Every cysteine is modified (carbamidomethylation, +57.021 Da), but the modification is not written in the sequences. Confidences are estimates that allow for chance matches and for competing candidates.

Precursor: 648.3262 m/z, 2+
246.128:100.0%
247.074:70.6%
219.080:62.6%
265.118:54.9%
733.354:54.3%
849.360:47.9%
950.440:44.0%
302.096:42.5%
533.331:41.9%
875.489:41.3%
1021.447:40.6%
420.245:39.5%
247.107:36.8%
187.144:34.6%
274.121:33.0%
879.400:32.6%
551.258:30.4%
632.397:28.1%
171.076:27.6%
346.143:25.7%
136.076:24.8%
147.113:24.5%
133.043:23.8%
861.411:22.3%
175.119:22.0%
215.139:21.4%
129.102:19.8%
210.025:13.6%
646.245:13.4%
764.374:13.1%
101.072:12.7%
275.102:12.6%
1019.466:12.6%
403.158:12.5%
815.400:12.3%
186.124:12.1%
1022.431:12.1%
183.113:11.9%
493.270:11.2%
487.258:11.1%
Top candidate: EYQNEVLTTAK, probability 0.99
Intensity explained: 28%
Bonds covered: 5 of 10
From protein: Arsenical pump-driving ATPase (BSQ50_12020, A0A3S6QZX8)
Location: 390-400
Species: Liquorilactobacillus nagelii
Order not shown by the fragments: E1-Q3, N4-E5, T8-A10
Ion assignments: 147.113 -> y1 +K, 420.245 -> y4 +TTA, 533.331 -> y5 +L, 632.397 -> y6 +V, 875.489 -> y8 +NE, 129.102 -> y1-H2O, 493.270 -> y9-H2O²⁺, 275.102 -> b2-H2O, 403.158 -> b3-H2O, 646.245 -> b5-H2O, 265.118 -> a2, 101.072 -> imm Q, 136.076 -> imm Y

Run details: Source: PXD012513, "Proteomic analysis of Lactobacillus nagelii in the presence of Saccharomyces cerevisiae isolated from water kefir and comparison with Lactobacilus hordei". Sample conditions: organism: Liquorilactobacillus hordei; strain: TMW 1.1822; material: whole culture cells; treatment: none (single culture); time: 10 hour; medium: water kefir medium. Digest: trypsin. How were the spectra acquired? On Q Exactive HF, using HCD.